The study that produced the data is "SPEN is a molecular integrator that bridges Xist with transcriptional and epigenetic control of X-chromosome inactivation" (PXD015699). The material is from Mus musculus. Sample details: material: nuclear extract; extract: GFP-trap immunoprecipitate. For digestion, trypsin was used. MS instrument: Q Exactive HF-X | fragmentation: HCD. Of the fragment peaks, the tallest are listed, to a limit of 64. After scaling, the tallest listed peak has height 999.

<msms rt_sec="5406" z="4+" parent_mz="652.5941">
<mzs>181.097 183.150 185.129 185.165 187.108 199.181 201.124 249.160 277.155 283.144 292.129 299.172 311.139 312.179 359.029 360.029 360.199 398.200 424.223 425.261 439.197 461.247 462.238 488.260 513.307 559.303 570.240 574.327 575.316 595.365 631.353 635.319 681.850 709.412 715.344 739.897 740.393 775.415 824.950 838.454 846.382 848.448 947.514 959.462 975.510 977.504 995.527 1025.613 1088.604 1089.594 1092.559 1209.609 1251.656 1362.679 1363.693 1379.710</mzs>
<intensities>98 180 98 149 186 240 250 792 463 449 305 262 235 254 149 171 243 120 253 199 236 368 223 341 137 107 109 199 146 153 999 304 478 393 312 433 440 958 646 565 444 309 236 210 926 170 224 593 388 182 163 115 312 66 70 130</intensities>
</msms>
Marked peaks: 249.160 = a2; 277.155 = b2; 283.144 = int(YF-CO); 292.129 = int(YQ); 299.172 = int(AVQ); 311.139 = int(YF); 312.179 = y2; 424.223 = b3; 425.261 = y3; 439.197 = int(FYQ); 462.238 = int(AVQY); 488.260 = y8^2; 570.240 = int(FYQM); 595.365 = y5; 681.850 = y11-NH3^2; 709.412 = y6; 715.344 = b5; 739.897 = y12^2; 740.393 = y12^2 M+1; 775.415 = y13^2; 824.950 = y14^2; 838.454 = y7; 846.382 = b6; 959.462 = b7; 975.510 = y8; 1088.604 = y9; 1092.559 = y18^2; 1251.656 = y10; 1362.679 = y11-NH3; 1363.693 = y11-NH3 M+1; 1379.710 = y11
Likeliest peptide: LYFYQMLVAVQYLHENGIIHR (prob. 99%)
Mods: none
Calculated monoisotopic mass: 2606.3468 Da
Precursor mass error: +0.2 ppm
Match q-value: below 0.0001
Organism: Mus musculus
Measured neutral mass: 2606.347 Da
Residues the ladder does not order: L1-Y2, Y4-Q5, G17-I18, H20-R21